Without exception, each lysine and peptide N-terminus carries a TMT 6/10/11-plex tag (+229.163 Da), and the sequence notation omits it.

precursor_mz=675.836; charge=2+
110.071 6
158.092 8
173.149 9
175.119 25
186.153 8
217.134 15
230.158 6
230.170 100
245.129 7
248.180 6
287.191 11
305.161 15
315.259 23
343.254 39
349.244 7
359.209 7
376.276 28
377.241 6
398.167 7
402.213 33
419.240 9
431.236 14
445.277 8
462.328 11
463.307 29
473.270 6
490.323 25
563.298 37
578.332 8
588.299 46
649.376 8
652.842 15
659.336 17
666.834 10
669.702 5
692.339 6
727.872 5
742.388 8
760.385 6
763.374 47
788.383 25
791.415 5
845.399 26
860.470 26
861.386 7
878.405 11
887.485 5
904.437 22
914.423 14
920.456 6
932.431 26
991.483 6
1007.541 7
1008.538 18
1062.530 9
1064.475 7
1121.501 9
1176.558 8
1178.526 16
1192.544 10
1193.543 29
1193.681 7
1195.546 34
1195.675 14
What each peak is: 175.119 y(1)+ +R, 419.240 y(3)+ +PF, 563.298 y(5)+ +GS, 692.339 y(6)+ +E, 763.374 y(7)+ +A, 878.405 y(8)+ +D, 1064.475 y(9)+ +W, 287.191 b(1)+ +G, 473.270 b(2)+ +W, 588.299 b(3)+ +D, 659.336 b(4)+ +A, 788.383 b(5)+ +E, 845.399 b(6)+ +G, 932.431 b(7)+ +S, 1176.558 b(9)+ +PF, 158.092 y(1)-NH3+, 305.161 y(2)-NH3+, 402.213 y(3)-NH3+, 861.386 y(8)-NH3+, 914.423 b(7)-H2O+, 445.277 a(2)+, 760.385 a(5)+, 904.437 a(7)+, 666.834 parent-H2O++, 230.170 intact tag
Potential peptides: {"GWDAEGSPFR": "99%"}
Formula: C58[13C]4H88N15[15N]O18; Matched intensity: 51%; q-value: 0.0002; Precursor neutral mass: 1349.657 Da; Residues whose order the peaks leave open: P8-F9

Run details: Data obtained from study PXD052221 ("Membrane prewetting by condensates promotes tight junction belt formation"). Material from Canis lupus familiaris was analysed. The sample: strain: MDCK-II. Enzyme: trypsin. The instrument used was Orbitrap Fusion Lumos.